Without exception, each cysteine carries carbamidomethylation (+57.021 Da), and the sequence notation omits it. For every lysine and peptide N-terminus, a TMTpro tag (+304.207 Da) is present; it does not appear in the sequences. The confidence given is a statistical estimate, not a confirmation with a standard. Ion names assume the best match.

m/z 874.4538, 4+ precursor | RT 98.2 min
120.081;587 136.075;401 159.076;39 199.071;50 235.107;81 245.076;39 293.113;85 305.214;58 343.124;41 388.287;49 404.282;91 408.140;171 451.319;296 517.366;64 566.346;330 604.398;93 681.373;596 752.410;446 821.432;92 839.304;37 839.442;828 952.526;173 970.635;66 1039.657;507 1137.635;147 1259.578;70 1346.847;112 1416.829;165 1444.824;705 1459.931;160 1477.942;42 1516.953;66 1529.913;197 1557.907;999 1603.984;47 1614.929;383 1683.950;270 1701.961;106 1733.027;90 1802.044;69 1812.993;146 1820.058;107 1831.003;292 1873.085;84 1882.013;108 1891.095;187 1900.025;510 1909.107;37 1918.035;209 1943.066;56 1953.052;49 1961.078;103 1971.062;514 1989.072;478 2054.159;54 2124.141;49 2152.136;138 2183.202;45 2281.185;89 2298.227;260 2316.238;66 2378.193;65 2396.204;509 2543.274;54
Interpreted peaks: imm(F) at 120.081, imm(Y) at 136.075, internal-SA at 159.076, internal-AY at 235.107, internal-ED at 245.076, internal-YE at 293.113, whole tag at 305.214, b1 at 404.282, internal-YED at 408.140, y1 at 451.319, b2 at 517.366, y2 at 566.346, b3 at 604.398, y3 at 681.373, y4 at 752.410, y5-H2O at 821.432, y5 at 839.442, y6 at 952.526, b6 at 970.635, b7-H3PO4 at 1039.657, b7 at 1137.635, b10-H3PO4 at 1346.847, a10 at 1416.829, b10 at 1444.824, b11-H3PO4 at 1459.931, b12-H3PO4 at 1516.953, a11 at 1529.913, b11 at 1557.907, b13-H3PO4 at 1603.984, b12 at 1614.929, b13-H2O at 1683.950, b13 at 1701.961, b14-H3PO4 at 1733.027, b14-H2O at 1812.993, b15-H3PO4 at 1820.058, b14 at 1831.003, b16-H3PO4 at 1891.095, b15-H2O at 1900.025, b15 at 1918.035, a16 at 1961.078, b16-H2O at 1971.062, b16 at 1989.072, b17-H3PO4 at 2054.159, a17 at 2124.141, b17 at 2152.136, b18-H3PO4 at 2183.202, b18 at 2281.185, b19-H3PO4 at 2298.227, b19-H2O at 2378.193, b19 at 2396.204, b20 at 2543.274
Peptide: VLSPLRS(ph)PPLIGSESAYEDFLSADDK
Confidence in the match: probable
Calculated mass: 3493.7879 Da; Precursor mass error: -0.5 ppm; Explained intensity: 94%; Backbone bonds with an ion: 21 of 25; Measured neutral mass: 3493.786 Da

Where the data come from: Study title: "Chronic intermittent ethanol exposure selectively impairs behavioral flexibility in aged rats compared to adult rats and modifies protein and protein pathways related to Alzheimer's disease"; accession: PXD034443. The specimen is from Rattus norvegicus. Protease for the digest: trypsin. Measurements were performed with Q Exactive HF as the instrument.